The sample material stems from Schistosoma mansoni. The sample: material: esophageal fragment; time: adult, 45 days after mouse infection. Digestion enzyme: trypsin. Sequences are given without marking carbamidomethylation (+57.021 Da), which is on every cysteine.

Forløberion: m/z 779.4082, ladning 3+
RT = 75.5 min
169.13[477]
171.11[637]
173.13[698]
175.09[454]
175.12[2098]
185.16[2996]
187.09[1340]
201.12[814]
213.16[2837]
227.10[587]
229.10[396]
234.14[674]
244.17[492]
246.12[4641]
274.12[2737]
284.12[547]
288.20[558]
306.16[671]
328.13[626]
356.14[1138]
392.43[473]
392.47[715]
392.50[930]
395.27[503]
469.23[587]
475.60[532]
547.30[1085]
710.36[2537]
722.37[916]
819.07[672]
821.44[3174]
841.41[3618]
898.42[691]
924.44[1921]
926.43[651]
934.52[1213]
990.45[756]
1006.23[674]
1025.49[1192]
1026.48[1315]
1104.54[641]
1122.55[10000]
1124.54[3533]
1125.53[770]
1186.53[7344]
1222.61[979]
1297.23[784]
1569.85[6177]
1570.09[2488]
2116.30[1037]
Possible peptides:
1. IVLGPEELTVVPTM(ox)MYCVIR - good, 90%
PTMs: oxidation on M14
Formula: C104H174N24O30S3
Error: +1.6 ppm
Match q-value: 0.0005
Order taken from the database: I1-V2, L3-V11, P12-M14, C17-V18
What each peak is: 175.12 (y1), 185.16 (a2), 213.16 (b2), 284.12 (internal-GPE), 288.20 (y2), 356.14 (internal-PEE), 469.23 (internal-PEEL), 547.30 (y4), 710.36 (y5), 841.41 (y6), 924.44 (y7-CH4SO), 934.52 (b9-H2O), 1025.49 (y8-CH4SO), 1122.55 (y9-CH4SO), 1186.53 (y9)